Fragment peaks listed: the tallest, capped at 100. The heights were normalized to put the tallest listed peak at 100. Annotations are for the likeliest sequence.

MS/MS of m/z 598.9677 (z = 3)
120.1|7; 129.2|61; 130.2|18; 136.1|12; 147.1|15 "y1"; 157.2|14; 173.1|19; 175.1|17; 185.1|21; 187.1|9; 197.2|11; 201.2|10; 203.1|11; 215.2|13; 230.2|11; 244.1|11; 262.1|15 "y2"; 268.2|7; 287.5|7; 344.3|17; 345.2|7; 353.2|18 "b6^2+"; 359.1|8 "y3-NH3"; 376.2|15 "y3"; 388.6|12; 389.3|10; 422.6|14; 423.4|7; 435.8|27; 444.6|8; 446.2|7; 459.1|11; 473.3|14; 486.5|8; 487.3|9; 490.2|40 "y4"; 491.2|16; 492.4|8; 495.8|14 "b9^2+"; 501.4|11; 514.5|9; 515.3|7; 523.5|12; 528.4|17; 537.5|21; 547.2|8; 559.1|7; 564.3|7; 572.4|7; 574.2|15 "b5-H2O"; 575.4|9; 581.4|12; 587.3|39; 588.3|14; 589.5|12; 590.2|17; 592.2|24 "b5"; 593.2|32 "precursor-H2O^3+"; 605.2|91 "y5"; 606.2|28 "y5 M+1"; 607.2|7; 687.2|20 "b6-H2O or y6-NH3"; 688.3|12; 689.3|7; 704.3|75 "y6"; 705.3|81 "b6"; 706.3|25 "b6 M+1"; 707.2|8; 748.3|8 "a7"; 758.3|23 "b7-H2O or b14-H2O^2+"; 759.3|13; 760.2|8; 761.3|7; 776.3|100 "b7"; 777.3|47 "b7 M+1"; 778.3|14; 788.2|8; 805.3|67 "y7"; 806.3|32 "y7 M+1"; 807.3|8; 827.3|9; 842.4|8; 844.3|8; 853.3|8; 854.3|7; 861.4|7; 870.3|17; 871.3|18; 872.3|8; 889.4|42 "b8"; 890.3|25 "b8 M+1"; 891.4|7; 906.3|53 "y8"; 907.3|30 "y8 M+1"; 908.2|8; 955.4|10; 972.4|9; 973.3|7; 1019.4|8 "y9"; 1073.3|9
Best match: KTC[+57.0215]TTLALTTVDNNDK
Match probability: 0.99
Alternatives: nothing close
Modifications: carbamidomethylation on C3
Chemical formula: C73H127N21O29S
Mass error: -0.9 ppm
Matched intensity: 52%
Bonds covered: 11 of 15
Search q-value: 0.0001
Taxon: Drosophila melanogaster
Measured neutral mass: 1793.881 Da
Order not shown by the fragments: K1-T5

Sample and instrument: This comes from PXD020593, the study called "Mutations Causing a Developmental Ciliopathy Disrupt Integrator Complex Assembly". Organisms in this study: Drosophila melanogaster and Homo sapiens. Sample conditions: strain: S2. Digestion was done with trypsin. Measured on Orbitrap Fusion. Expect fragment mass errors of up to 0.5 m/z.